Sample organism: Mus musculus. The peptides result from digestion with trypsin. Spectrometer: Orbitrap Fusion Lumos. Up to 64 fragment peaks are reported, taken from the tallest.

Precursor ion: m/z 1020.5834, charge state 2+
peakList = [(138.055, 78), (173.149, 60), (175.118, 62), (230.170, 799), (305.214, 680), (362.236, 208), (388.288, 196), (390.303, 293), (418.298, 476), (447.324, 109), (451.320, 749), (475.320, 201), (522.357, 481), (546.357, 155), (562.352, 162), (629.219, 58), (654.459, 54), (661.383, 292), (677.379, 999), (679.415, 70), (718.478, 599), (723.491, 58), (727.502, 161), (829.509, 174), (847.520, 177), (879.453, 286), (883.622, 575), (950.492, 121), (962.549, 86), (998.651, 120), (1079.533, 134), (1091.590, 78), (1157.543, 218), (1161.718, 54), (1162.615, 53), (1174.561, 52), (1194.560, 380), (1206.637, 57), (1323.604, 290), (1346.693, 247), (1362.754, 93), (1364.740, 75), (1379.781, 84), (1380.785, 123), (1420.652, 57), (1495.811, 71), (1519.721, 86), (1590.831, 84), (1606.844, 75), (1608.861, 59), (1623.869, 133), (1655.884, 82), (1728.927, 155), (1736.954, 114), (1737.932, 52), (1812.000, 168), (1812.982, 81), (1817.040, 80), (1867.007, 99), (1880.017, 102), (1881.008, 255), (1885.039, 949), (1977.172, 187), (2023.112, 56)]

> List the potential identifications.
1. [+304.2071]-IQDW[+31.9898]YDK[+304.2071]K[+304.2071] - 90%

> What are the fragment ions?
305.214 cleaved tag | 390.303 a1 | 418.298 b1 | 451.320 y1 | 546.357 b2 | 661.383 b3 | 879.453 b4 | 883.622 y2 | 998.651 y3 | 1157.543 b6 | 1161.718 y4 | 1362.754 y5-NH3 | 1379.781 y5 | 1380.785 y5 iso1

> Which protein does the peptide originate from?
Keratin, type I cytoskeletal 9 (KRT9, P35527, Homo sapiens), residues 185 to 192.

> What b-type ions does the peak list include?
b1, b2, b3, b4 and b6.

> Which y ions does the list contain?
y1, y2, y3, y4 and y5.

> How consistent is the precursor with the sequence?
Taking 1020.5827 as the calculated m/z, the error equals +0.6 ppm.